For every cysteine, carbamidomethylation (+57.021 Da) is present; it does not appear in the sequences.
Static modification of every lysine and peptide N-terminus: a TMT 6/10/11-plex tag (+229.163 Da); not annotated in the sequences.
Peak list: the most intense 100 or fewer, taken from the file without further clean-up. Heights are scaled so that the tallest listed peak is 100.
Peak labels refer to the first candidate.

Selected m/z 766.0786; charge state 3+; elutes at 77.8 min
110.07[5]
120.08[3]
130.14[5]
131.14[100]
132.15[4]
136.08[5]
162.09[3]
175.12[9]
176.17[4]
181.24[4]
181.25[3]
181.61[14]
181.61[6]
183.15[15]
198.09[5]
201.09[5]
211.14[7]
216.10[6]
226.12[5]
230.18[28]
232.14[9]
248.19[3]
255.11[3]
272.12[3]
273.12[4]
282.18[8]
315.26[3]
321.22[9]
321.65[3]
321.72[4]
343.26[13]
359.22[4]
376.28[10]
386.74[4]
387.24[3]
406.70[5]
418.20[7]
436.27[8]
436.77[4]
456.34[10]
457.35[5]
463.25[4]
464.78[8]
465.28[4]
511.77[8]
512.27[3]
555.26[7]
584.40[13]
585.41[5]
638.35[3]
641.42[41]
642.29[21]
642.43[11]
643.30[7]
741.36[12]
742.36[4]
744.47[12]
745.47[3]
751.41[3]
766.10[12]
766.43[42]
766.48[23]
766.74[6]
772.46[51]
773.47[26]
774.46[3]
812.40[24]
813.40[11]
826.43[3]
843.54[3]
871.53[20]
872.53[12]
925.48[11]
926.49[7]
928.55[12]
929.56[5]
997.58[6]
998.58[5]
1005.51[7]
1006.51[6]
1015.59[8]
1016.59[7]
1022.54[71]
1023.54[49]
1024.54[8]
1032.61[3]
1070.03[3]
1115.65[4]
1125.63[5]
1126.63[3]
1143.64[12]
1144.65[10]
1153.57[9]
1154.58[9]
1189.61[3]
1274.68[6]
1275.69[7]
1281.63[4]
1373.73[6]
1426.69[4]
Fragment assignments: 175.12 is y1 +R; 232.14 is y2 +G; 418.20 is y4 +GE; 555.26 is y5 +H; 642.29 is y6 +S; 321.65 is y6++; 741.36 is y7 +V; 812.40 is y8 +A; 406.70 is y8++; 925.48 is y9 +I; 463.25 is y9++; 1022.54 is y10 +P; 511.77 is y10++; 1153.57 is y11 +M; 1281.63 is y12 +Q; 456.34 is b2 +LL; 584.40 is b3 +Q; 641.42 is b4 +G; 772.46 is b5 +M; 871.53 is b6 +V; 928.55 is b7 +G; 1015.59 is b8 +S; 1143.64 is b9 +Q; 1274.68 is b10 +M; 1005.51 is y10-NH3; 997.58 is b8-H2O; 1125.63 is b9-H2O; 843.54 is a6; 1115.65 is a9; 183.15 is int. PI-CO; 198.09 is int. SQ-H2O; 211.14 is int. PI; 216.10 is int. SQ; 255.11 is int. GSQ-H2O; 273.12 is int. GSQ; 282.18 is int. PIA; 110.07 is imm(H); 130.14 is reporter ion; 131.14 is reporter ion; 132.15 is reporter ion isotope; 457.35 is b2 isotope; 512.27 is y10++ isotope; 585.41 is b3 isotope; 642.43 is b4 isotope; 643.30 is y6 isotope; 742.36 is y7 isotope; 773.47 is b5 isotope; 813.40 is y8 isotope; 872.53 is b6 isotope; 926.49 is y9 isotope; 929.56 is b7 isotope; 998.58 is b8-H2O isotope; 1006.51 is y10-NH3 isotope; 1016.59 is b8 isotope; 1023.54 is y10 isotope; 1024.54 is y10 2nd isotope; 1126.63 is b9-H2O isotope; 1144.65 is b9 isotope; 1154.58 is y11 isotope; 1275.69 is b10 isotope
Peptide: LLQGMVGSQMPIAVSHGEGR [confident, 99%]
Modifications: only the fixed ones
Elemental formula: C95[13C]4H167N28[15N]O29S2
Theoretical neutral mass: 2295.2030 Da
Precursor mass error: +4.8 ppm
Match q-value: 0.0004
Source protein: Phosphoribosylformylglycinamidine synthase (purL, Q8XA46)
Residues: 1181-1200

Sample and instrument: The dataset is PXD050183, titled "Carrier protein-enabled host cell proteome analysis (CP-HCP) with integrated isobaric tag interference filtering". Sampled organism(s): Escherichia coli. Recorded for this sample: strain: DH5-alpha; material: cell lysate digest; medium: LB broth. Digestion was done with trypsin. Spectra from Orbitrap Fusion, fragmentation method HCD.